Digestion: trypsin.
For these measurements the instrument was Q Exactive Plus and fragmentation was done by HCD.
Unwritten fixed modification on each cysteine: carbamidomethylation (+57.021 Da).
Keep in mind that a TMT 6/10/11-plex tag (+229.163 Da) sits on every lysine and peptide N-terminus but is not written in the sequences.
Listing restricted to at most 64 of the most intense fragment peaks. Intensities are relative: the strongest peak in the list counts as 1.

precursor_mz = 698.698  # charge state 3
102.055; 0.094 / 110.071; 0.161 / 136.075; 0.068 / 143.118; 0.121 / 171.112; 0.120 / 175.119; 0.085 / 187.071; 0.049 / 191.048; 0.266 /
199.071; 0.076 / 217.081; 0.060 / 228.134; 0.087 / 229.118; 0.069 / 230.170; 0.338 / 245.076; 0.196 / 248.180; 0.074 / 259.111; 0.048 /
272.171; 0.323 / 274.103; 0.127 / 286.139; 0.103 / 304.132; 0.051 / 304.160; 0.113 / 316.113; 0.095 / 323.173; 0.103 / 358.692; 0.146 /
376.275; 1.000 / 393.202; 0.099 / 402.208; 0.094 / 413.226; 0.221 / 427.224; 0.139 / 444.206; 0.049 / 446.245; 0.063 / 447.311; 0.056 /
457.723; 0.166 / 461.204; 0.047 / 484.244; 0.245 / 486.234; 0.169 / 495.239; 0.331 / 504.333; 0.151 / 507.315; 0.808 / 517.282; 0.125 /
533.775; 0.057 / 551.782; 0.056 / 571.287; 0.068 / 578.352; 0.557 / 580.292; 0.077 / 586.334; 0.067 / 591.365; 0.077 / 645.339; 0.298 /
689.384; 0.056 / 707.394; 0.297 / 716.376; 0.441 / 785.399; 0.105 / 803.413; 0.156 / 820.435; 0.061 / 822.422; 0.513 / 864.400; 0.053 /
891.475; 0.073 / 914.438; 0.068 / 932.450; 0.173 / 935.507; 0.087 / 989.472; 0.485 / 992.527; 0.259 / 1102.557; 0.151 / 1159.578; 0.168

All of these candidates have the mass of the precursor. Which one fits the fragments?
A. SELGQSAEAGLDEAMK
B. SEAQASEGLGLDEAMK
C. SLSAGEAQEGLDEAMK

(B)

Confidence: 99%
Peak annotations:
- 102.055: imm. E
- 143.118: GL-CO internal
- 171.112: GL internal
- 187.071: EG internal
- 199.071: SE-H2O internal
- 217.081: SE internal
- 228.134: GLG internal
- 229.118: LD internal
- 230.170: tag ion
- 245.076: DE internal
- 274.103: SEG internal
- 286.139: GLD internal
- 316.113: DEA internal
- 376.275: y1
- 446.245: b2
- 507.315: y2
- 517.282: b3
- 578.352: y3
- 645.339: b4
- 689.384: y4-H2O
- 707.394: y4
- 716.376: b5
- 785.399: b6-H2O
- 803.413: b6
- 822.422: y5
- 914.438: b7-H2O
- 932.450: b7
- 935.507: y6
- 989.472: b8
- 992.527: y7
- 1102.557: b9
- 1159.578: b10